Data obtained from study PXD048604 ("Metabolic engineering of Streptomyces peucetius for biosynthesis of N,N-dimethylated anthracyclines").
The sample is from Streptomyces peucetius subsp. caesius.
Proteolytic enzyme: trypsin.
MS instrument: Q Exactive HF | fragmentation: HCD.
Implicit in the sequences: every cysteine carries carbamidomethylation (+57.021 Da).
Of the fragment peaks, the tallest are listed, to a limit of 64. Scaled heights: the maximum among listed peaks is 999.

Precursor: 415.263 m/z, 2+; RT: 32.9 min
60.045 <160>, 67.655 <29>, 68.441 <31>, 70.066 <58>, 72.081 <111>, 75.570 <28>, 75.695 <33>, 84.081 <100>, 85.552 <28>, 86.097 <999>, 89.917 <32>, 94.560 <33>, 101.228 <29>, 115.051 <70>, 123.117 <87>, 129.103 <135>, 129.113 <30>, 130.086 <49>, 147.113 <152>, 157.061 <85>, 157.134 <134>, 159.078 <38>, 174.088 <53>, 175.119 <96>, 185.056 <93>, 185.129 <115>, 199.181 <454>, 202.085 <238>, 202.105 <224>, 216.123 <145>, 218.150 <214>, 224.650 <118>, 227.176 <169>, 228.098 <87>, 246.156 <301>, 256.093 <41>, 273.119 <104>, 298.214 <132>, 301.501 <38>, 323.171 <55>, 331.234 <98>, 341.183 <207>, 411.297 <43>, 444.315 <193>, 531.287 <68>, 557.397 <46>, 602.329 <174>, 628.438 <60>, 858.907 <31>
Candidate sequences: {"SNAILLAK": 0.99}
Mods: none | Formula: C37H68N10O11 | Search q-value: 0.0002 | Organism: Streptomyces peucetius | Measured neutral mass: 828.511 Da | Stretches of unproven order: S1-N2
Explained peaks:
L/I immonium	86.097
internal IL-CO	199.181
b2	202.085
y2	218.150
y4	444.315
internal IL	227.176
a1	60.045
y1	147.113
y1-H2O	129.103
internal AI-CO	157.134
internal AIL	298.214
internal AI	185.129
b3	273.119
K-NH3 immonium	84.081
y3	331.234
b2-NH3	185.056
y6	628.438
a2	174.088
y1-NH3	130.086
y5	557.397
internal AILL	411.297
b3-NH3	256.093